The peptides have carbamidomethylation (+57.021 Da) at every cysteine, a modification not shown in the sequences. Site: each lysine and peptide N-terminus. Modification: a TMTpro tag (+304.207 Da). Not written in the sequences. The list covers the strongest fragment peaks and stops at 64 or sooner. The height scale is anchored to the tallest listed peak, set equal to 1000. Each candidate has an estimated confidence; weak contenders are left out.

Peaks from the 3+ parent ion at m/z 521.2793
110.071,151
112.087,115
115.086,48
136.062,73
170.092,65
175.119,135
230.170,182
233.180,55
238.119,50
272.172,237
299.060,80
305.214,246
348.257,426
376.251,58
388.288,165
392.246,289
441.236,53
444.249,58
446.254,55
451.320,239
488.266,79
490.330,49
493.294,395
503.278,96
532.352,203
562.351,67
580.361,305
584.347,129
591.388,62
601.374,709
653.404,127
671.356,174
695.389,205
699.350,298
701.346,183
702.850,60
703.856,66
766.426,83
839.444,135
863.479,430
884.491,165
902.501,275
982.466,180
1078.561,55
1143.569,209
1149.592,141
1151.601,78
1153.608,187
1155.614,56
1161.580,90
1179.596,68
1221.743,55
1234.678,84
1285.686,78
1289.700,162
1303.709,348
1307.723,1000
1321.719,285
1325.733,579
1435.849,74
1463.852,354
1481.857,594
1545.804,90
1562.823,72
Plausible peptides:
1) ARS[Phospho]PADEK, secure
PTMs: phosphorylation on S3
Precursor mass error: +0.2 ppm
Share of listed intensity explained: 33%
Cleavages seen: 7 of 7
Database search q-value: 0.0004
Order not fixed by the main ion series: none
Assigned peaks: imm. R-NH3 112.087, cleaved tag 305.214, a(1) 348.257, b(1) 376.251, y(1) 451.320, b(2) 532.352, y(2)-H2O 562.351, y(2) 580.361, b(3)-H3PO4 601.374, a(3) 671.356, y(3) 695.389, b(3) 699.350, y(4) 766.426, y(5) 863.479, b(6)-H3PO4 884.491, b(6) 982.466

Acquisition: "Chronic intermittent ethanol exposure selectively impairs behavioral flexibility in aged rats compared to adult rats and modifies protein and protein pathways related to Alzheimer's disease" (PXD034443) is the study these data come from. Species: Rattus norvegicus. Recorded for this sample: material: hippocampus; time: aged (70 weeks old at start); extract: phosphopeptide enrichment; tmt mix: ethanol gavage and water gavage rats; fraction: 4. Peptides were generated by digestion with trypsin. These spectra were measured on Q Exactive HF.